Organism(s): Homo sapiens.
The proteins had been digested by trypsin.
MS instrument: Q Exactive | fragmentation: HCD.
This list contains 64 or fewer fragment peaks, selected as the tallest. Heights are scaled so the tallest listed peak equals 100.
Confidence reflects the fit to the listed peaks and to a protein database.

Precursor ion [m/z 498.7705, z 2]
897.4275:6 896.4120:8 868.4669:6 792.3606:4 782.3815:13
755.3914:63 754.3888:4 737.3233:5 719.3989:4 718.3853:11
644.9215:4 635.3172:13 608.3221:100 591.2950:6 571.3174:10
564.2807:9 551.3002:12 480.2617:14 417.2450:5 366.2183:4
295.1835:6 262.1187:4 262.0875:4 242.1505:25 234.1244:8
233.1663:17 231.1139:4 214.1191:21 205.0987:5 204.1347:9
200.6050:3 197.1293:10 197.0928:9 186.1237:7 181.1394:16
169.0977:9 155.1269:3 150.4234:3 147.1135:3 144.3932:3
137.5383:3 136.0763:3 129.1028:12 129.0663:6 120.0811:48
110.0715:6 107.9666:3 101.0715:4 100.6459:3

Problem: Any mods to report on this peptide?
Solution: Yes, report a heavy SILAC label on R10.

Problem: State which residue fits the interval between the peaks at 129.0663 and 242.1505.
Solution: The residue mass of leucine or isoleucine (L/I) is 113.0841, which matches the gap of 113.0842.

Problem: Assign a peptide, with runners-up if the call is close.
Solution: GALFGANANR(+6) 99%

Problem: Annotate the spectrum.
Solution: 101.0715: a2, 120.0811: Imm-F, 129.0663: b2, 181.1394: y1, 205.0987: internal-FG, 242.1505: b3, 295.1835: y2, 366.2183: y3, 480.2617: y4, 551.3002: y5, 591.2950: y6-NH3, 608.3221: y6, 755.3914: y7, 868.4669: y8

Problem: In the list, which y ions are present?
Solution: y1, y2, y3, y4, y5, y6, y7 and y8.